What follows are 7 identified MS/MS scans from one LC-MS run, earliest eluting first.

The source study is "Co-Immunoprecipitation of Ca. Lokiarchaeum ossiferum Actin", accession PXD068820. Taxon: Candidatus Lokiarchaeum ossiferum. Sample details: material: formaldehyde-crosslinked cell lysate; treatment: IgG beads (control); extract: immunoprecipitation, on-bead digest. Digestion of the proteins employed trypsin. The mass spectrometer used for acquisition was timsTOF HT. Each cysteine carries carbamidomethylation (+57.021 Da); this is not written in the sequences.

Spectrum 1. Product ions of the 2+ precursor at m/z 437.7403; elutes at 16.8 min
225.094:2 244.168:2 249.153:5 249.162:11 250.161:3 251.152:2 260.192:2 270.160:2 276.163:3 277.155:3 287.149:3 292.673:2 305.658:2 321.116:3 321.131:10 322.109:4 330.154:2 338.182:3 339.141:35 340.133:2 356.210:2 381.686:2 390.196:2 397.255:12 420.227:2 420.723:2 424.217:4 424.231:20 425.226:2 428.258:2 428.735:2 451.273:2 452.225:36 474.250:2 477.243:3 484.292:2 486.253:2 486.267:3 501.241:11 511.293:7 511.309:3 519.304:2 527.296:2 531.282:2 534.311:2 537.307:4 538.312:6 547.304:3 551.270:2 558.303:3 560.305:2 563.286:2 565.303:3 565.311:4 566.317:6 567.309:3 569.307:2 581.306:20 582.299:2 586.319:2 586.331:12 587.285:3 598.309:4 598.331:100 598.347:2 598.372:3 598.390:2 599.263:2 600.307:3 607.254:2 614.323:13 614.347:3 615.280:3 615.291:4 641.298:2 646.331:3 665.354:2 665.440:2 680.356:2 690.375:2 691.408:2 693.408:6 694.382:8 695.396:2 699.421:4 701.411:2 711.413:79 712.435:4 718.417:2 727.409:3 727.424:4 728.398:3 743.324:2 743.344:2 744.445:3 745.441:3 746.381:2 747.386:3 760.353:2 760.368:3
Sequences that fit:
  YLSNHIK: 0.95
Mods: none
Calculated monoisotopic mass: 873.4709 Da
Share of listed intensity explained: 56%
Protein: Phosphoenolpyruvate carboxykinase [GTP] (pckG, A0ABY6HWC6)
Taxon: Candidatus Lokiarchaeum
Neutral mass: 873.466 Da
Order not shown by the fragments: I6-K7
Ions assigned:
* 397.255 = y3
* 511.293 = y4
* 598.331 = y5
* 711.413 = y6
* 356.210 = y6²⁺
* 277.155 = b2
* 615.291 = b5
* 581.306 = y5-NH3
* 693.408 = y6-H2O
* 694.382 = y6-NH3
* 249.162 = a2
* 428.735 = parent-H2O²⁺
* 251.152 = HI internal
* 321.131 = SNH-H2O internal
* 339.141 = SNH internal
* 452.225 = LSNH internal

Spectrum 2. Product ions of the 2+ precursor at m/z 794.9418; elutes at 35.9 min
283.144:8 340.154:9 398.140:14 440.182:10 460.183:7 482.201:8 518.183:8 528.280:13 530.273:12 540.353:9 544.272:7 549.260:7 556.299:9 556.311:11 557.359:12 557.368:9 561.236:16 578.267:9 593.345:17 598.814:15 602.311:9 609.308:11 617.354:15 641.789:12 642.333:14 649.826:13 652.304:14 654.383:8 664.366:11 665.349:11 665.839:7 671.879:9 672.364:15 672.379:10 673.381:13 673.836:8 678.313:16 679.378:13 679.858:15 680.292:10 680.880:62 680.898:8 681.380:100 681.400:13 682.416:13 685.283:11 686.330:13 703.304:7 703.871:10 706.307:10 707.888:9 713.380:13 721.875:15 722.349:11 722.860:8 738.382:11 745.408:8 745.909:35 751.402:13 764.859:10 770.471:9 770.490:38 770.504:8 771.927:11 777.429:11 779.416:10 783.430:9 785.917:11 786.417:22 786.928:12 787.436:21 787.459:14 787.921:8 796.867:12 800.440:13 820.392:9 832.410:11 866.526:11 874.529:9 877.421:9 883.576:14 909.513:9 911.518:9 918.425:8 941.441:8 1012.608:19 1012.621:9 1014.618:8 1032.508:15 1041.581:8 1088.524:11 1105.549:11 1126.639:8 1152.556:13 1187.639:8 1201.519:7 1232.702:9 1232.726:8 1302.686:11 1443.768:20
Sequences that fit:
  VEQGYEIGRPSLIK: 0.99
Mods: none
Calculated monoisotopic mass: 1587.8621 Da
Share of listed intensity explained: 28%
Protein: PhzF family phenazine biosynthesis protein (NEF87_003859, A0ABY6HVN8)
Taxon: Candidatus Lokiarchaeum
Neutral mass: 1587.869 Da
Order not shown by the fragments: G4-Y5, G8-R9, P10-L12, I13-K14
Ions assigned:
* 557.368 = y5
* 770.490 = y7
* 883.576 = y8
* 1012.621 = y9
* 1232.702 = y11
* 680.880 = y12²⁺
* 745.408 = y13²⁺
* 706.307 = b6
* 1032.508 = b9
* 665.349 = b12²⁺
* 671.879 = y12-H2O²⁺
* 672.364 = y12-NH3²⁺
* 340.154 = b3-NH3
* 713.380 = b13-NH3²⁺
* 678.313 = a6
* 672.379 = y12-H2O²⁺ M+1
* 681.380 = y12²⁺ M+1

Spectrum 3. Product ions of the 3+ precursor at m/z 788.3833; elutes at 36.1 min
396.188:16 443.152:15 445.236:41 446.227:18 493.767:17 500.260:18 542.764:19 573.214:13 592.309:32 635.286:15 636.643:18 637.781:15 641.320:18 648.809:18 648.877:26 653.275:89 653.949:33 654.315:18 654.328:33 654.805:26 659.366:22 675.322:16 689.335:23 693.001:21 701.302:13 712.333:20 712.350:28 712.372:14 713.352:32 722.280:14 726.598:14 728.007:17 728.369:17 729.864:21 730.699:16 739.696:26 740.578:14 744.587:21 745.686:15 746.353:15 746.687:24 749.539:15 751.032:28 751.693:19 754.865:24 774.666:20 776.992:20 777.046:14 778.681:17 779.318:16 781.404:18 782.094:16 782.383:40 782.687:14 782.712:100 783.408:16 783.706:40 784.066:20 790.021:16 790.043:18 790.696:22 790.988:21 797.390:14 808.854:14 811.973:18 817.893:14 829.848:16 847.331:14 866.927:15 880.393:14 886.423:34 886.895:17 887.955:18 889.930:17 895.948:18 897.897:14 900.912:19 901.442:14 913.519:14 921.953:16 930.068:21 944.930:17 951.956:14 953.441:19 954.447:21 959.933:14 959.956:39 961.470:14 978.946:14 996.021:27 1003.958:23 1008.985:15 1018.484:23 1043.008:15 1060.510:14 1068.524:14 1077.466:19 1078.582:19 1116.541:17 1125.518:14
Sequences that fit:
  IDVEEALRENHAEQHFPSNK: 0.90
Mods: none
Calculated monoisotopic mass: 2362.1302 Da
Share of listed intensity explained: 23%
Protein: Dihydromethanophenazine:CoB--CoM heterodisulfide reductase subunit D (NEF87_004857, A0ABY6HYH4)
Taxon: Candidatus Lokiarchaeum
Neutral mass: 2362.128 Da
Order not shown by the fragments: E4-L7, R8-E9, N10-A12, E13-Q14, P17-K20
Ions assigned:
* 445.236 = y4
* 592.309 = y5
* 654.805 = y11²⁺
* 797.390 = y13²⁺
* 1018.484 = y17²⁺
* 712.350 = y18³⁺
* 1125.518 = y19²⁺
* 689.335 = b12²⁺
* 817.893 = b14²⁺
* 886.423 = b15²⁺
* 959.956 = b16²⁺
* 712.333 = y6-NH3
* 1116.541 = y19-H2O²⁺
* 1043.008 = b18-H2O²⁺
* 782.383 = parent-H2O³⁺
* 782.712 = parent-NH3³⁺

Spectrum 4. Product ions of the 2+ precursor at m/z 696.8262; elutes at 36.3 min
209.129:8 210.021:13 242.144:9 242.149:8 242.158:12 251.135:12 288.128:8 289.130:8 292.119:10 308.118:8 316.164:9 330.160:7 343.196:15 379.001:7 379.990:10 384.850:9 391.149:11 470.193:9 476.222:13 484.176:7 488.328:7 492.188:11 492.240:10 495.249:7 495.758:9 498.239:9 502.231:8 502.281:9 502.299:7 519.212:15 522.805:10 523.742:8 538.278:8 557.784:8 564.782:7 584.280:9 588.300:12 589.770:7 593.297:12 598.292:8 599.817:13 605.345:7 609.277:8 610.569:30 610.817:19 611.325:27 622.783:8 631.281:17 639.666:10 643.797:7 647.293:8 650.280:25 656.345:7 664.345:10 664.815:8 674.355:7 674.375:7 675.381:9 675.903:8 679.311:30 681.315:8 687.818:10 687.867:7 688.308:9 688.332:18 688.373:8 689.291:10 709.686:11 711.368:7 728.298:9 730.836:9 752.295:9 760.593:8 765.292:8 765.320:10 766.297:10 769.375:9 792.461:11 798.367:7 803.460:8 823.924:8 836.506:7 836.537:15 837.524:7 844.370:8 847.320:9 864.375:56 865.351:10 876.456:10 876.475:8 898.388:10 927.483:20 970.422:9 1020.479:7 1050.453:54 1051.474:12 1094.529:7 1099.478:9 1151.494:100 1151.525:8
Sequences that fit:
  IQTWVDDQMEK: 0.99
Mods: none
Calculated monoisotopic mass: 1391.6391 Da
Share of listed intensity explained: 26%
Protein: ATP-dependent RNA helicase SrmB (NEF87_000481, A0ABY6HL95)
Taxon: Candidatus Lokiarchaeum
Neutral mass: 1391.638 Da
Order not shown by the fragments: I1-Q2, V5-D6, D7-K11
Ions assigned:
* 650.280 = y5
* 864.375 = y7
* 1050.453 = y8
* 1151.494 = y9
* 242.149 = b2
* 343.196 = b3
* 631.281 = y10-H2O²⁺
* 1099.478 = b9-H2O
* 687.818 = parent-H2O²⁺
* 688.308 = parent-NH3²⁺
* 502.231 = TWVD internal

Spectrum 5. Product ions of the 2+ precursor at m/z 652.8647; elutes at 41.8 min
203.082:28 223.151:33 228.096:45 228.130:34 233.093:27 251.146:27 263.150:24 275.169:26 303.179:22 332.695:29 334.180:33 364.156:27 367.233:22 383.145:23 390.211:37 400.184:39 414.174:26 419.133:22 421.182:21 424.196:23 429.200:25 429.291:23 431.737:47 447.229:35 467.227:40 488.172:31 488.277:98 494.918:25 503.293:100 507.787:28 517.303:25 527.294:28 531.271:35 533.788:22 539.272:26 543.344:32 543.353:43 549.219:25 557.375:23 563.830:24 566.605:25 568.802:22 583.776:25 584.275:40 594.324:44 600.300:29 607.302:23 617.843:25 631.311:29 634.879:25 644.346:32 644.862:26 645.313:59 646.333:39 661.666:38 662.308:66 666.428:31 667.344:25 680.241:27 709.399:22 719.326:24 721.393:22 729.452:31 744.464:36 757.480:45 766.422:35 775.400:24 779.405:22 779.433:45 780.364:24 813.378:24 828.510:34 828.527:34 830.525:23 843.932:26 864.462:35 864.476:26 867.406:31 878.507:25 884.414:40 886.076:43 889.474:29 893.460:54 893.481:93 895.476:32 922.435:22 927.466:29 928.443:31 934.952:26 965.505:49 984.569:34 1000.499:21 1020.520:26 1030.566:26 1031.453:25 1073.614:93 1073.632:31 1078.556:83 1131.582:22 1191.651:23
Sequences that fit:
  LLNANLDYIQK: 0.90
Mods: none
Calculated monoisotopic mass: 1303.7136 Da
Share of listed intensity explained: 12%
Protein: Metallo-beta-lactamase domain-containing protein (NEF87_002971, A0ABY6HTE5)
Taxon: Candidatus Lokiarchaeum
Neutral mass: 1303.715 Da
Order not shown by the fragments: N3-A4, L6-I9, Q10-K11
Ions assigned:
* 275.169 = y2
* 779.433 = y6
* 390.211 = y6²⁺
* 893.481 = y7
* 1078.556 = y9
* 1191.651 = y10
* 1030.566 = b9
* 531.271 = y9-NH3²⁺
* 644.346 = parent-NH3²⁺

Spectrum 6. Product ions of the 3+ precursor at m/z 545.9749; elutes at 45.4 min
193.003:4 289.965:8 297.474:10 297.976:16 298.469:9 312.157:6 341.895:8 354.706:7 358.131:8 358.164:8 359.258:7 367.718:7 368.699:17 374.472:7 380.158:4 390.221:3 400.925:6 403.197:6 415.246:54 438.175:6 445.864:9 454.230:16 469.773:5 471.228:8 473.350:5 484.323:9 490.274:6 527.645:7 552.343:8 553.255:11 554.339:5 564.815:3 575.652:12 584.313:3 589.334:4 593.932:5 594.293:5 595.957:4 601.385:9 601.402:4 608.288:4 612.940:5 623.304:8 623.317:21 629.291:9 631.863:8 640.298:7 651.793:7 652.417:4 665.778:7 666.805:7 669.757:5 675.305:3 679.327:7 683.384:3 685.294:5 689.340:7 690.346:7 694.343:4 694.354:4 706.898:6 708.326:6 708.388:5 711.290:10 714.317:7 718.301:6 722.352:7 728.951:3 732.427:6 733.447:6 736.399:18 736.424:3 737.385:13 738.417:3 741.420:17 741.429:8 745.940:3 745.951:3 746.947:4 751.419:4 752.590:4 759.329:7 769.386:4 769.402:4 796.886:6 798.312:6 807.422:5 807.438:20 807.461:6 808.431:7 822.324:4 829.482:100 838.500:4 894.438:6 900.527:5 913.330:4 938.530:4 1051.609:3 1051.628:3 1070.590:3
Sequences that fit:
  GPAKPGDIAPMEIIVK: 0.90
Mods: none
Calculated monoisotopic mass: 1634.9066 Da
Share of listed intensity explained: 38%
Protein: Large ribosomal subunit protein uL10 (rpl10, A0ABY6HZQ0)
Taxon: Candidatus Lokiarchaeum
Neutral mass: 1634.903 Da
Order not shown by the fragments: G1-P2, A3-G6, E12-K16
Ions assigned:
* 601.385 = y5
* 732.427 = y6
* 829.482 = y7
* 415.246 = y7²⁺
* 900.527 = y8
* 564.815 = y10²⁺
* 741.420 = y14²⁺
* 623.317 = b7
* 312.157 = b7²⁺
* 736.399 = b8
* 368.699 = b8²⁺
* 807.438 = b9
* 490.274 = b6-H2O
* 454.230 = PGDIA internal
* 471.228 = PMEI internal
* 584.313 = PMEII internal

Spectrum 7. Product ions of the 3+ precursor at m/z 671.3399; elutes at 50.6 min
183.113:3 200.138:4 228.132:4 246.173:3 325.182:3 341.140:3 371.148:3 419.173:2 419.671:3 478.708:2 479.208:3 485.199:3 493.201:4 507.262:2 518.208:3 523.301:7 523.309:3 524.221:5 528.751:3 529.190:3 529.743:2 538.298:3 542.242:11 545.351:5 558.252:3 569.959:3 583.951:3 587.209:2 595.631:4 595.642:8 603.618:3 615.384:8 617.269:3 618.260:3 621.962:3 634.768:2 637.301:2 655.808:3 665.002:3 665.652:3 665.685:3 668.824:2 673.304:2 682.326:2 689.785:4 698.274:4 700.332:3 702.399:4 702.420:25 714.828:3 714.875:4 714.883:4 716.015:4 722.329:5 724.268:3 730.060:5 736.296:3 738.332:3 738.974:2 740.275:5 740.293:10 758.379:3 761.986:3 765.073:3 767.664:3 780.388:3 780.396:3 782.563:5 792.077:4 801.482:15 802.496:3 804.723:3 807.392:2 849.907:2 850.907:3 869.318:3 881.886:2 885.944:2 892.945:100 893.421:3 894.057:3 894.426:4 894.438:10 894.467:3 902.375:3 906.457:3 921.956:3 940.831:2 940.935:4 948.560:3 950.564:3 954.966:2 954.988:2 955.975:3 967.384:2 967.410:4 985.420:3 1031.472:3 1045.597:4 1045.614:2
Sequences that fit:
  NIPEMHMNPFVSAQGIVK: 0.90
Mods: none
Calculated monoisotopic mass: 2011.0019 Da
Share of listed intensity explained: 40%
Protein: ABC transporter ATP-binding protein (NEF87_000986, A0ABY6HQ73)
Taxon: Candidatus Lokiarchaeum
Neutral mass: 2010.998 Da
Order not shown by the fragments: N1-I2, E4-H6, M7-N8, A13-K18
Ions assigned:
* 615.384 = y6
* 702.420 = y7
* 801.482 = y8
* 948.560 = y9
* 1045.597 = y10
* 523.309 = y10²⁺
* 892.945 = y16²⁺
* 595.631 = y16³⁺
* 228.132 = b2
* 325.182 = b3
* 722.329 = b6
* 967.410 = b8
* 655.808 = b11²⁺
* 524.221 = b9-NH3²⁺
* 200.138 = a2
* 529.190 = EMHM internal